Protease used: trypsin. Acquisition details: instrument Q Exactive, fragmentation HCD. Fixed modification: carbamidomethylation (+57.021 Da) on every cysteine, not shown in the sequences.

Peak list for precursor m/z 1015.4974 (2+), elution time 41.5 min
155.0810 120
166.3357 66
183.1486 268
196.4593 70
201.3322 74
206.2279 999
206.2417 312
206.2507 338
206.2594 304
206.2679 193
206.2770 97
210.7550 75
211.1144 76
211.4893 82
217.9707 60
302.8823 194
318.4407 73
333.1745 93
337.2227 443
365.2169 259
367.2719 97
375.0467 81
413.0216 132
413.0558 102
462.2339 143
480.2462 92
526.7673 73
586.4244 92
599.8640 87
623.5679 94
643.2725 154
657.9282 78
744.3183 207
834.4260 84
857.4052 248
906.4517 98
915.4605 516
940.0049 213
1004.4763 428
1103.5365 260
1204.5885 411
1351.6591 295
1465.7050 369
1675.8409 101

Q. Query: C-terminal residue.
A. Lysine, written K.

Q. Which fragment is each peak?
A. 333.1745 y3 +GEK, 480.2462 y4 +F, 643.2725 y5 +M[Dioxidation], 744.3183 y6 +T, 857.4052 y7 +L, 1004.4763 y8 +F, 1103.5365 y9 +V, 1204.5885 y10 +T, 1351.6591 y11 +F, 1465.7050 y12 +N, 1675.8409 y14 +PI, 915.4605 y16++ +PG, 462.2339 y4-H2O, 906.4517 y16-H2O++, 365.2169 internal PGPI

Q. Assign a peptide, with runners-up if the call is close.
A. EAPGPINFTVFLTM[Dioxidation]FGEK
Confidence: probable
Alternative assignments: none close

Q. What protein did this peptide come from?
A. Myosin regulatory light chain 2, ventricular/cardiac muscle isoform (Myl2, P51667), residues 72 to 89; the same sequence is also encoded elsewhere (other genes: 1).